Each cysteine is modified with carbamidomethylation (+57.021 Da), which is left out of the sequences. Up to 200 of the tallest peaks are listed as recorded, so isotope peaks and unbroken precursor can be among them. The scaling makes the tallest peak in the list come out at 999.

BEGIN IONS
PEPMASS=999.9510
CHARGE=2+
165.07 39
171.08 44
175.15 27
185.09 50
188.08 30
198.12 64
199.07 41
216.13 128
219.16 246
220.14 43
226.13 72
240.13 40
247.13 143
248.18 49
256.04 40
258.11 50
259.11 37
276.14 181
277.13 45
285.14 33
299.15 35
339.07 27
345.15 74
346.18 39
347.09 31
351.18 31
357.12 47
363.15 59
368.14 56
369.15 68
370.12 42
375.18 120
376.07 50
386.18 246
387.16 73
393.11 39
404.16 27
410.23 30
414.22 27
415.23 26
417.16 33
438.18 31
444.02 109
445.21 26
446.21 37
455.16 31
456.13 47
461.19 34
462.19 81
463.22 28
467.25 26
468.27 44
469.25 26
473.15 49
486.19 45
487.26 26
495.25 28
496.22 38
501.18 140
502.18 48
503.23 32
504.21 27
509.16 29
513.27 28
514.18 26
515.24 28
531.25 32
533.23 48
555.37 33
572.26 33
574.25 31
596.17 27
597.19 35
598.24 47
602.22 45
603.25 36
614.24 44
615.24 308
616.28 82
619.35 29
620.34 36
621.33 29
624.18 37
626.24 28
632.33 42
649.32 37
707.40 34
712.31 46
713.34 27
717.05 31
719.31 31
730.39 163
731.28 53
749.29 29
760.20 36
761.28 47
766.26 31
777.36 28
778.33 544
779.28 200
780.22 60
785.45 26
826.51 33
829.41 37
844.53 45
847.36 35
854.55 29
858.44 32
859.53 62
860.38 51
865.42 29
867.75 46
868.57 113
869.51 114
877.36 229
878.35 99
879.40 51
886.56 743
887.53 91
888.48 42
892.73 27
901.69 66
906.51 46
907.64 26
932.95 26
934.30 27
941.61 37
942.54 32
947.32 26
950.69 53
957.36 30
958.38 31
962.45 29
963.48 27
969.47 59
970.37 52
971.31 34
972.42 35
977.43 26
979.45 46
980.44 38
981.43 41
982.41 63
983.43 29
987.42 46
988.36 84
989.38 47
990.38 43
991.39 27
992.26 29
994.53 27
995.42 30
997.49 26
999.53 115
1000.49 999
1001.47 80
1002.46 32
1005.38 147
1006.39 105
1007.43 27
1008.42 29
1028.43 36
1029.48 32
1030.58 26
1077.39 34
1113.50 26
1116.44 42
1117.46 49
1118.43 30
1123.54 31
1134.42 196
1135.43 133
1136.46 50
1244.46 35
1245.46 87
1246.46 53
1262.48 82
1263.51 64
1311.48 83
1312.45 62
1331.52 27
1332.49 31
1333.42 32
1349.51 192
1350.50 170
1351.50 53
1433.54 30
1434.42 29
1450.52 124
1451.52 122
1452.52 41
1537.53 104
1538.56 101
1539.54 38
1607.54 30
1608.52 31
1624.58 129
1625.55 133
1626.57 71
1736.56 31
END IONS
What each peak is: 778.33 is y6+ | 615.24 is y5+ | 386.18 is y3+ | 219.16 is a2+ | 877.36 is y7+ | 779.28 is y6+ 13C | 1134.42 is y9+ | 1349.51 is y11+ | 1350.50 is y11+ 13C | 1005.38 is y8+ | 247.13 is b2+ | 501.18 is y4+ | 1135.43 is y9+ 13C | 1625.55 is y14+ 13C | 1624.58 is y14+ | 1450.52 is y12+ | 1451.52 is y12+ 13C | 375.18 is b3+ | 1006.39 is y8+ 13C | 1537.53 is y13+ | 1538.56 is y13+ 13C | 878.35 is y7+ 13C | 1245.46 is y10-NH3+ | 988.36 is y8-NH3+ | 1262.48 is y10+ | 616.28 is y5+ 13C | 462.19 is b4+ | 387.16 is y3+ 13C | 226.13 is y2+ | 369.15 is y3-NH3+ | 1263.51 is y10+ 13C | 368.14 is y3-H2O+ | 1246.46 is y10-NH3+ 13C | 1117.46 is y9-NH3+ | 502.18 is y4+ 13C | 989.38 is y8-NH3+ 13C | 761.28 is y6-NH3+ | 357.12 is b3-H2O+ | 598.24 is y5-NH3+ | 987.42 is y8-H2O+ | 1116.44 is y9-H2O+ | 597.19 is y5-H2O+ | 847.36 is b8-H2O+ | 531.25 is b5-H2O+ | 1333.42 is y11-NH3+ 13C | 1332.49 is y11-NH3+ | 719.31 is b7-H2O+ | 1118.43 is y9-NH3+ 13C | 1433.54 is y12-NH3+ | 1434.42 is y12-NH3+ 13C | 865.42 is b8+ | 463.22 is b4+ 13C | 1331.52 is y11-H2O+ | 977.43 is b9-NH3+
Proposed peptide: VFQSSTSQEQVYNDCAK(+8) 0.99
Modified residues: a heavy SILAC label on K17
Error: -0.3 ppm
Bonds covered: 14 of 16
Taxon: Homo sapiens
Neutral mass: 1997.887 Da

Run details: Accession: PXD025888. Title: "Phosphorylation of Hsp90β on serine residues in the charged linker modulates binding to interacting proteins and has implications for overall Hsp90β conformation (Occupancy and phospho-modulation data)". The sample material stems from Homo sapiens. The measurements were made on Orbitrap Fusion. Expect fragment mass errors of up to 0.5 m/z.